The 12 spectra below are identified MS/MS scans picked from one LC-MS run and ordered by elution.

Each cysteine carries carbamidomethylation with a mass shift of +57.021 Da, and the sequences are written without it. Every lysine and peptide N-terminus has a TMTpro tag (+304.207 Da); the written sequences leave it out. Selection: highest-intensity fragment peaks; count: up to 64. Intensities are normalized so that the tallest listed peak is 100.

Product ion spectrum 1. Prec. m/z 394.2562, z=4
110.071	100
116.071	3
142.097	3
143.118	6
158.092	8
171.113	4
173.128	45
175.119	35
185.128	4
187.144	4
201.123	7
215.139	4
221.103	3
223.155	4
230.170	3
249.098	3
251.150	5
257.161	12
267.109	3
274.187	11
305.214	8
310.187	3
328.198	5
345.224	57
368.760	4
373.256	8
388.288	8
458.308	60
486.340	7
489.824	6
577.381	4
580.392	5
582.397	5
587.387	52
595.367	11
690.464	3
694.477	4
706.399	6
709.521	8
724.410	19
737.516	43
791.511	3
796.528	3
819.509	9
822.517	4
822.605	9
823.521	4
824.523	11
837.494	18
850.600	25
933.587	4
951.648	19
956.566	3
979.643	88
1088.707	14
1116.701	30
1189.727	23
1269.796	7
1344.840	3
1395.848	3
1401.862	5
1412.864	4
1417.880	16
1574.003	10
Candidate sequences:
* KIEHLAVR: very high
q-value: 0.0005
Protein's organism: Rattus norvegicus
Observed mass: 1572.996 Da
Annotation: H immonium = 110.07 | internal AV-CO = 143.12 | y_1-NH3 = 158.09 | internal AV = 171.11 | y_1 = 175.12 | internal LA = 185.13 | internal HL-CO = 223.16 | internal EH-H2O = 249.10 | internal HL = 251.15 | y_2-NH3 = 257.16 | internal EH = 267.11 | y_2 = 274.19 | cleaved tag = 305.21 | y_3-NH3 = 328.20 | y_3 = 345.22 | y_4 = 458.31 | y_5 = 595.37 | y_6-H2O = 706.40 | a_1 = 709.52 | y_6 = 724.41 | b_1 = 737.52 | a_2 = 822.61 | y_7 = 837.49 | b_2 = 850.60 | a_3 = 951.65 | b_3 = 979.64 | a_4 = 1088.71 | b_4 = 1116.70 | precursor = 1574.00

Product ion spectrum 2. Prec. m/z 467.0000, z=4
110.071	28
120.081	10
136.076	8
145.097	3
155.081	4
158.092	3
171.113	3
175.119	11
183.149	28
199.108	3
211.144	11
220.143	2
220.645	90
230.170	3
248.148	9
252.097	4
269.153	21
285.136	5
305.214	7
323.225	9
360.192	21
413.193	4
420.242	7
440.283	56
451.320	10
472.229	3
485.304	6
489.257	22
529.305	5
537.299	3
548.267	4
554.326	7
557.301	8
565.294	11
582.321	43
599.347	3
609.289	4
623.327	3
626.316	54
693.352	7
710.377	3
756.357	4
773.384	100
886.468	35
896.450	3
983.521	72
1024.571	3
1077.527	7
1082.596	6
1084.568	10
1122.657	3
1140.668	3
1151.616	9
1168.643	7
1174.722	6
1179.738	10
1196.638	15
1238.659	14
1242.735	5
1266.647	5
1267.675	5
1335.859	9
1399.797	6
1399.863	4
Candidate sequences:
* YNQATPIFHQWR: very high
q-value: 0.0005
Protein's organism: Rattus norvegicus
Observed mass: 1863.971 Da
Annotation: H immonium = 110.07 | F immonium = 120.08 | Y immonium = 136.08 | y_1-NH3 = 158.09 | internal TP-CO = 171.11 | y_1 = 175.12 | internal PI-CO = 183.15 | internal TP = 199.11 | internal PI = 211.14 | internal FH = 285.14 | cleaved tag = 305.21 | internal FHQ = 413.19 | a_1 = 440.28 | y_3-NH3 = 472.23 | y_3 = 489.26 | a_2 = 554.33 | b_2-NH3 = 565.29 | b_2 = 582.32 | y_4-NH3 = 609.29 | internal PIFHQ = 623.33 | y_4 = 626.32 | b_3-NH3 = 693.35 | b_3 = 710.38 | y_5-NH3 = 756.36 | y_5 = 773.38 | y_6 = 886.47 | y_7 = 983.52 | y_8 = 1084.57 | y_10-NH3 = 1266.65

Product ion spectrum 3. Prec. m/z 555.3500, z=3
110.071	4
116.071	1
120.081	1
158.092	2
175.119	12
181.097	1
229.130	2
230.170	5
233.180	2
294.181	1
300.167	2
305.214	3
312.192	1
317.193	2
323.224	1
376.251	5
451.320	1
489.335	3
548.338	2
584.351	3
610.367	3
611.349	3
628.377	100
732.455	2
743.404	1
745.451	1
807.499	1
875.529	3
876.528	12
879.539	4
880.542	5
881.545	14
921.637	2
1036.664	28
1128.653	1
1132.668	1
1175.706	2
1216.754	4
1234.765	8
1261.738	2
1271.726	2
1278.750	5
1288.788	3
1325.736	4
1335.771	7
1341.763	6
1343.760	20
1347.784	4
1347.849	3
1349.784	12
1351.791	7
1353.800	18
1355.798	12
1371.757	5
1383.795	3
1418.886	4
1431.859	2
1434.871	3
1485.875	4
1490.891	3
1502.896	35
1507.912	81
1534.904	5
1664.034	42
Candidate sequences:
* ALKDPTLAAR: very high
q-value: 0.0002
Protein's organism: Rattus norvegicus
Observed mass: 1663.028 Da
Annotation: y_1-NH3 = 158.09 | y_1 = 175.12 | y_2-NH3 = 229.13 | internal PTL-H2O = 294.18 | y_3-NH3 = 300.17 | cleaved tag = 305.21 | internal PTL = 312.19 | y_3 = 317.19 | b_1 = 376.25 | b_2 = 489.34 | y_6-H2O = 610.37 | y_6-NH3 = 611.35 | y_6 = 628.38 | y_7 = 743.40 | b_3 = 921.64 | b_4 = 1036.66 | y_8 = 1175.71 | b_6-H2O = 1216.75 | b_6 = 1234.77 | y_9 = 1288.79 | b_7 = 1347.85 | b_8 = 1418.89 | precursor = 1664.03

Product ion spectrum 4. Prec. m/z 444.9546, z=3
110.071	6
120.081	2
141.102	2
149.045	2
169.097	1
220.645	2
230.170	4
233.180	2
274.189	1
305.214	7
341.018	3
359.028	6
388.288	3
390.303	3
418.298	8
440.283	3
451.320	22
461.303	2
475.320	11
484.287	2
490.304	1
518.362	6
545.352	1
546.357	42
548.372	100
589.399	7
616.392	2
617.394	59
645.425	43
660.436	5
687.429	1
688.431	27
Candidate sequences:
* LGAAAPPK: very high
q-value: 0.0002
Protein's organism: Rattus norvegicus
Observed mass: 1331.842 Da
Annotation: internal AP-CO = 141.10 | internal AP = 169.10 | cleaved tag = 305.21 | a_1 = 390.30 | b_1 = 418.30 | y_1 = 451.32 | b_2 = 475.32 | a_3 = 518.36 | b_3 = 546.36 | y_2 = 548.37 | a_4 = 589.40 | b_4 = 617.39 | y_3 = 645.43 | a_5 = 660.44 | b_5 = 688.43

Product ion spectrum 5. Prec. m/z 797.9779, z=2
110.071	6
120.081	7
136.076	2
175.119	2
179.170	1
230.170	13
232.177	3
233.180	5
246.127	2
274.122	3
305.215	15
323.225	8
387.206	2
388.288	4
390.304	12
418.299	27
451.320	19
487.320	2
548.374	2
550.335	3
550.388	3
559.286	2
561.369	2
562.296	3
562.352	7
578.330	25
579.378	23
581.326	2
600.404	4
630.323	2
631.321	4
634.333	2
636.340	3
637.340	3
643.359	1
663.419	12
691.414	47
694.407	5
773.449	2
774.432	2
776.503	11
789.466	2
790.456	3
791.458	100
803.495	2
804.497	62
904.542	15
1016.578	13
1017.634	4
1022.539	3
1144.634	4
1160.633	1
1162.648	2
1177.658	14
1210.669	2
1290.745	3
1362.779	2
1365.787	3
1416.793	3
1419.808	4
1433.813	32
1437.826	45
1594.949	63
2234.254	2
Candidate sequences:
* ICLLPDQK: very high
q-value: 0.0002
Protein's organism: Rattus norvegicus
Observed mass: 1593.941 Da
Annotation: internal CL-CO = 246.13 | internal CL = 274.12 | cleaved tag = 305.22 | internal CLL = 387.21 | a_1 = 390.30 | b_1 = 418.30 | y_1 = 451.32 | a_2 = 550.34 | y_2-H2O = 561.37 | y_2-NH3 = 562.35 | b_2 = 578.33 | y_2 = 579.38 | a_3 = 663.42 | b_3 = 691.41 | y_3 = 694.41 | y_4-H2O = 773.45 | y_4-NH3 = 774.43 | a_4 = 776.50 | precursor-NH3++ = 789.47 | y_4 = 791.46 | b_4 = 804.50 | y_5 = 904.54 | b_6 = 1016.58 | y_6 = 1017.63 | b_7 = 1144.63 | y_7-NH3 = 1160.63 | y_7 = 1177.66 | precursor = 1594.95

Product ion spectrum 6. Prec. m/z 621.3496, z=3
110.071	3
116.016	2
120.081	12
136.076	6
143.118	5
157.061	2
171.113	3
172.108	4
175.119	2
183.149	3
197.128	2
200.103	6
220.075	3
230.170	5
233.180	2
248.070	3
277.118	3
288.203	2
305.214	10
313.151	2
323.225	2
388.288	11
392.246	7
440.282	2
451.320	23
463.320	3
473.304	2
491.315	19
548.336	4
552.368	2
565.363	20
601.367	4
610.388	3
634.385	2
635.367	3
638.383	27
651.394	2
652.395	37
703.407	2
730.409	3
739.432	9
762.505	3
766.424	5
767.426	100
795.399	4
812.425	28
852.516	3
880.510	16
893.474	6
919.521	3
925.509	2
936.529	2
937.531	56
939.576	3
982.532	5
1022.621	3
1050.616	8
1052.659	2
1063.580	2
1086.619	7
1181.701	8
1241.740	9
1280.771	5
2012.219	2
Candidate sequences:
* SVFEIGLCSNK: very high
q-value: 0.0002
Protein's organism: Rattus norvegicus
Observed mass: 1861.027 Da
Annotation: F immonium = 120.08 | internal IG-CO = 143.12 | internal IG = 171.11 | internal CS-CO = 220.08 | internal CS = 248.07 | internal FE = 277.12 | cleaved tag = 305.21 | b_1 = 392.25 | y_1 = 451.32 | a_2 = 463.32 | b_2-H2O = 473.30 | b_2 = 491.32 | y_2-NH3 = 548.34 | y_2 = 565.36 | a_3 = 610.39 | y_3-H2O = 634.39 | y_3-NH3 = 635.37 | b_3 = 638.38 | y_3 = 652.40 | a_4 = 739.43 | b_4 = 767.43 | y_4-NH3 = 795.40 | y_4 = 812.43 | a_5 = 852.52 | b_5 = 880.51 | b_6-H2O = 919.52 | y_5 = 925.51 | b_6 = 937.53 | y_6 = 982.53 | a_7 = 1022.62 | b_7 = 1050.62

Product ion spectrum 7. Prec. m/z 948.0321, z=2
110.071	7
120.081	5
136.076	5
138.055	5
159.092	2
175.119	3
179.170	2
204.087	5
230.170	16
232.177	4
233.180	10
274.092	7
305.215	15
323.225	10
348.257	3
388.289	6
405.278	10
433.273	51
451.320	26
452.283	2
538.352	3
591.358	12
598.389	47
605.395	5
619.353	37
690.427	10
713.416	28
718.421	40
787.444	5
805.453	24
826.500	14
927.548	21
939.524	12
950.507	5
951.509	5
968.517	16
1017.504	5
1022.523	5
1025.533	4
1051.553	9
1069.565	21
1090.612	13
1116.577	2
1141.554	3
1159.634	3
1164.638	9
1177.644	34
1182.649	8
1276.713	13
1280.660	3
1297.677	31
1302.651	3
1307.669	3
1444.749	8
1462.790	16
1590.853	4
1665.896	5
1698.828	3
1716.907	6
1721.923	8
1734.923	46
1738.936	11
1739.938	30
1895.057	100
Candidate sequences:
* QWVSYTIDFK: very high
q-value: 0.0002
Protein's organism: Rattus norvegicus
Observed mass: 1894.050 Da
Annotation: F immonium = 120.08 | Y immonium = 136.08 | W immonium = 159.09 | cleaved tag = 305.22 | a_1 = 405.28 | b_1 = 433.27 | y_1 = 451.32 | a_2 = 591.36 | y_2 = 598.39 | b_2 = 619.35 | a_3 = 690.43 | y_3 = 713.42 | b_3 = 718.42 | b_4-H2O = 787.44 | b_4 = 805.45 | y_4 = 826.50 | y_5 = 927.55 | precursor-NH3++ = 939.52 | b_5-H2O = 950.51 | b_5-H2O M+1 = 951.51 | b_5 = 968.52 | b_6-H2O = 1051.55 | b_6 = 1069.57 | y_6 = 1090.61 | y_7-H2O = 1159.63 | b_7-H2O = 1164.64 | y_7 = 1177.64 | b_7 = 1182.65 | y_8 = 1276.71 | b_8-NH3 = 1280.66 | b_8 = 1297.68 | b_9 = 1444.75 | y_9 = 1462.79 | precursor = 1895.06

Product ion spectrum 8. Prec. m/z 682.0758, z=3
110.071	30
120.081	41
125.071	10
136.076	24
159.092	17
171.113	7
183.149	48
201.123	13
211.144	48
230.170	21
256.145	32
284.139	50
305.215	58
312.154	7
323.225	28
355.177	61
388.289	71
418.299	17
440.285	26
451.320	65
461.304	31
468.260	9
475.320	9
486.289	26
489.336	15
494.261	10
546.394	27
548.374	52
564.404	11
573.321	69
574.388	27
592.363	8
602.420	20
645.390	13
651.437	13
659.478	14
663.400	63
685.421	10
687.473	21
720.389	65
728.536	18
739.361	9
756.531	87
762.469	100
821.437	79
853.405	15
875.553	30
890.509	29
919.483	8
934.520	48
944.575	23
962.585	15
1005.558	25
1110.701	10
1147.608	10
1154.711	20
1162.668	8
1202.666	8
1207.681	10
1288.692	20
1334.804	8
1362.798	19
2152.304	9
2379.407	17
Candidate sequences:
* LALCQPPGLELPK: high
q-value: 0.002
Protein's organism: Rattus norvegicus
Observed mass: 2043.206 Da
Annotation: cleaved tag = 305.22 | b_1 = 418.30 | y_1 = 451.32 | b_2 = 489.34 | y_2 = 548.37 | b_3 = 602.42 | b_5 = 890.51 | y_8 = 1154.71

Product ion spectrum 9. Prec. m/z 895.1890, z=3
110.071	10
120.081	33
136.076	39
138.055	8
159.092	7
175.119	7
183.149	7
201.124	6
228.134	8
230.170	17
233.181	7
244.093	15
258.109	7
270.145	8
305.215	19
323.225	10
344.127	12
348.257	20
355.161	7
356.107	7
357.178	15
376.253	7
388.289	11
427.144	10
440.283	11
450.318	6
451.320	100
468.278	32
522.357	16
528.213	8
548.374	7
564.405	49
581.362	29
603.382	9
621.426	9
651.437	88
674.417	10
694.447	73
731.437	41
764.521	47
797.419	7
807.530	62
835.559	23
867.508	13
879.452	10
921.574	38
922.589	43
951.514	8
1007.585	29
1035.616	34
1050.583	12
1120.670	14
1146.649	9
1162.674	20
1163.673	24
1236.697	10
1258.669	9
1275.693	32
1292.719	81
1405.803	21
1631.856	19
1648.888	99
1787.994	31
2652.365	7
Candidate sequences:
* YLLLNNQELNELSAISLK: very high
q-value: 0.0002
Protein's organism: Rattus norvegicus
Observed mass: 2682.545 Da
Annotation: Y immonium = 136.08 | internal LS = 201.12 | internal LN = 228.13 | internal NE = 244.09 | internal QE = 258.11 | cleaved tag = 305.22 | internal ELN = 357.18 | a_1 = 440.28 | y_1 = 451.32 | b_1 = 468.28 | y_2 = 564.41 | b_2 = 581.36 | y_3 = 651.44 | b_3 = 694.45 | y_4 = 764.52 | b_4 = 807.53 | y_5 = 835.56 | b_5 = 921.57 | y_6 = 922.59 | b_6 = 1035.62 | b_7-NH3 = 1146.65 | b_7 = 1163.67 | b_8-NH3 = 1275.69 | b_8 = 1292.72 | b_9 = 1405.80 | b_11-NH3 = 1631.86 | b_11 = 1648.89

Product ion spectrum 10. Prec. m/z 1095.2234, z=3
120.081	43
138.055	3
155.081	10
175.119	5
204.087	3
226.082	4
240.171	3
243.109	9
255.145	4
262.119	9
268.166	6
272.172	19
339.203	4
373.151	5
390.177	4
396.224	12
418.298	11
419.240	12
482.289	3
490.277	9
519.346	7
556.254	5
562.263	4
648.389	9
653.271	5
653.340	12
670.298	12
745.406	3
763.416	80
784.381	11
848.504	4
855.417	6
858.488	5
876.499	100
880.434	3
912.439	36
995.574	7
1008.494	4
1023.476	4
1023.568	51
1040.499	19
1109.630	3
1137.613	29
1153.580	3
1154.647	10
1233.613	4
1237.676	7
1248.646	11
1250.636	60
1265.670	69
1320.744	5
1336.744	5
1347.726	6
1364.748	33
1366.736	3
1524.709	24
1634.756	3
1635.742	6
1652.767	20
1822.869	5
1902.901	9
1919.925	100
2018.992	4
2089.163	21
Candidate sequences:
* LTEDLFNQVPGIQCNPLQGAMYAFPR: very high
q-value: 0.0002
Observed mass: 3282.648 Da
Annotation: F immonium = 120.08 | internal PG = 155.08 | y_1 = 175.12 | internal NQ = 243.11 | y_2-NH3 = 255.15 | internal FN = 262.12 | internal PGI = 268.17 | y_2 = 272.17 | internal PLQ = 339.20 | internal FNQ = 390.18 | internal PGIQ = 396.22 | b_1 = 418.30 | y_3 = 419.24 | y_4 = 490.28 | b_2 = 519.35 | internal PGIQC = 556.25 | b_3 = 648.39 | y_5 = 653.34 | internal PGIQCN = 670.30 | b_4-H2O = 745.41 | b_4 = 763.42 | y_6 = 784.38 | a_5 = 848.50 | y_7 = 855.42 | b_5-H2O = 858.49 | b_5 = 876.50 | y_8 = 912.44 | a_6 = 995.57 | y_9-NH3 = 1023.48 | b_6 = 1023.57 | y_9 = 1040.50 | b_7 = 1137.61 | y_10 = 1153.58 | y_11-NH3 = 1233.61 | a_8 = 1237.68 | b_8-NH3 = 1248.65 | y_11 = 1250.64 | b_8 = 1265.67 | a_9 = 1336.74 | b_9 = 1364.75 | y_13 = 1524.71 | y_14-NH3 = 1635.74 | y_14 = 1652.77 | y_16 = 1822.87 | y_17-NH3 = 1902.90 | y_17 = 1919.93 | y_18 = 2018.99

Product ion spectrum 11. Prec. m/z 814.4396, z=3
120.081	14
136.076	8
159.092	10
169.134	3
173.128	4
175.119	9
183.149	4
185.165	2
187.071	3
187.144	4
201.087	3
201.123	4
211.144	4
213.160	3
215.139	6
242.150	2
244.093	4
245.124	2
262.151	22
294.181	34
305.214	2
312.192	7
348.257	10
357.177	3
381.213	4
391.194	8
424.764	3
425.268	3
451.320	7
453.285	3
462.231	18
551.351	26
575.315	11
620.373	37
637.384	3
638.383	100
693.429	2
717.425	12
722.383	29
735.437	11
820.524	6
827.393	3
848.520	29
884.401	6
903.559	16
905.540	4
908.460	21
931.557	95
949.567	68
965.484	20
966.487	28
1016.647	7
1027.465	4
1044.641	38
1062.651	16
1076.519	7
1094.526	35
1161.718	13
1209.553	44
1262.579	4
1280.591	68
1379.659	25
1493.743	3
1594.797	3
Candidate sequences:
* FVSPLTLVADEGWFIAESR: very high
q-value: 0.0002
Protein's organism: Rattus norvegicus
Observed mass: 2440.297 Da
Annotation: F immonium = 120.08 | W immonium = 159.09 | y_1 = 175.12 | internal PL-CO = 183.15 | internal LV-CO = 185.17 | internal AD = 187.07 | internal LT-CO = 187.14 | internal AE = 201.09 | internal PL = 211.14 | internal LV = 213.16 | internal LT = 215.14 | y_2-NH3 = 245.12 | y_2 = 262.15 | internal PLT-H2O = 294.18 | cleaved tag = 305.21 | internal PLT = 312.19 | y_3 = 391.19 | y_4 = 462.23 | b_2 = 551.35 | y_5 = 575.32 | b_3-H2O = 620.37 | b_3 = 638.38 | b_4-H2O = 717.43 | y_6 = 722.38 | b_4 = 735.44 | a_5 = 820.52 | b_5 = 848.52 | y_7 = 908.46 | b_6-H2O = 931.56 | b_6 = 949.57 | y_8 = 965.48 | b_7-H2O = 1044.64 | b_7 = 1062.65 | y_9-H2O = 1076.52 | y_9 = 1094.53 | b_8 = 1161.72 | y_10 = 1209.55 | y_11-H2O = 1262.58 | y_11 = 1280.59 | y_12 = 1379.66

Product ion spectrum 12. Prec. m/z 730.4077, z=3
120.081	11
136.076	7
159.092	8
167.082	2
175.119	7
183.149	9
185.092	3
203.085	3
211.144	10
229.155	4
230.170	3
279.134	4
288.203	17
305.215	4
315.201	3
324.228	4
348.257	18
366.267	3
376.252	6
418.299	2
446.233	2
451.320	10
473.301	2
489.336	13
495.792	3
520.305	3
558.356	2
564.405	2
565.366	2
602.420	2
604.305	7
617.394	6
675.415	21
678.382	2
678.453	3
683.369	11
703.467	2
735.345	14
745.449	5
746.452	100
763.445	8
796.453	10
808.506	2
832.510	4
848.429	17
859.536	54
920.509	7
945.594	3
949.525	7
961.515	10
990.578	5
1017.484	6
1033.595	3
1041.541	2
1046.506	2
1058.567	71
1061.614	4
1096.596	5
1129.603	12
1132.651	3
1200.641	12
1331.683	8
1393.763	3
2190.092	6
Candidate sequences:
* SAGYLPSLFWGFITLGR: high
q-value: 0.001
Protein's organism: Rattus norvegicus
Observed mass: 2188.201 Da
Annotation: F immonium = 120.08 | Y immonium = 136.08 | W immonium = 159.09 | y_1 = 175.12 | cleaved tag = 305.22 | b_3 = 520.31 | b_4 = 683.37 | y_7 = 763.45 | b_5 = 796.45 | y_8 = 949.53 | y_9 = 1096.60 | y_12 = 1393.76

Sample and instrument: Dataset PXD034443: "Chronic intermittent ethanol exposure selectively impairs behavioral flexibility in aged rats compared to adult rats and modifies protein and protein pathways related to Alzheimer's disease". Biological source: Rattus norvegicus. Experimental condition: material: hippocampus; time: young adult (8 weeks old at start); tmt mix: ethanol gavage and water gavage rats; fraction: 13. Digestion protease: trypsin. Data were collected on Q Exactive HF.